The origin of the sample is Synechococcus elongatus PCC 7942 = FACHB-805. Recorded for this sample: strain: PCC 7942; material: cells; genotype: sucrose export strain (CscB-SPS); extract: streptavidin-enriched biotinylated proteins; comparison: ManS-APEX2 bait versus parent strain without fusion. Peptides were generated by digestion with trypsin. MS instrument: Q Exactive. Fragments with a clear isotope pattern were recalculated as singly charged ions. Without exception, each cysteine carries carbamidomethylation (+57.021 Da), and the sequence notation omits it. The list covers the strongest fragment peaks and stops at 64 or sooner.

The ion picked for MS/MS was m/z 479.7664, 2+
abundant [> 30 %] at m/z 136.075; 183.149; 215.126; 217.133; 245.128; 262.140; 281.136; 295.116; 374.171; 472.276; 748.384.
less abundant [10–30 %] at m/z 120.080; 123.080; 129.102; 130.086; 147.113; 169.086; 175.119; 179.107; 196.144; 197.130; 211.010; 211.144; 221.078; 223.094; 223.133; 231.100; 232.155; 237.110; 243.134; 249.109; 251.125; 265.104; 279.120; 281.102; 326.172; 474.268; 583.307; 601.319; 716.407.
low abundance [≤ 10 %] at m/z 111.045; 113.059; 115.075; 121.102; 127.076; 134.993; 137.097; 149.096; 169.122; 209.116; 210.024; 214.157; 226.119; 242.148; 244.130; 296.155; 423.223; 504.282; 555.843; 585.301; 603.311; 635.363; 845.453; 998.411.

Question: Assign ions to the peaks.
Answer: 472.276 -> y4; 748.384 -> y6; 262.140 -> y2; 183.149 -> a2; 374.171 -> internal PFE; 120.080 -> F immonium; 601.319 -> y5; 130.086 -> y1-NH3; 129.102 -> y1-H2O; 211.144 -> b2; 583.307 -> y5-H2O; 147.113 -> y1; 326.172 -> internal PID; 423.223 -> y7²⁺; 244.130 -> y2-H2O

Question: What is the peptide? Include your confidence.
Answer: LPFEPIDK, 99%

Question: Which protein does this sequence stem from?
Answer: Protein splicing (Intein) site (Synpcc7942_1609, Q31MT0), residues 1078 to 1085 (other genes whose proteins hold it: 1).

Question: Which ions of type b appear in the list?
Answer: b2.

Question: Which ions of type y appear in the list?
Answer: y1, y2, y4, y5, y6 and y7.

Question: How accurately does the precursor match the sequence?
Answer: Calculated m/z 479.7658 implies an error of +1.2 ppm.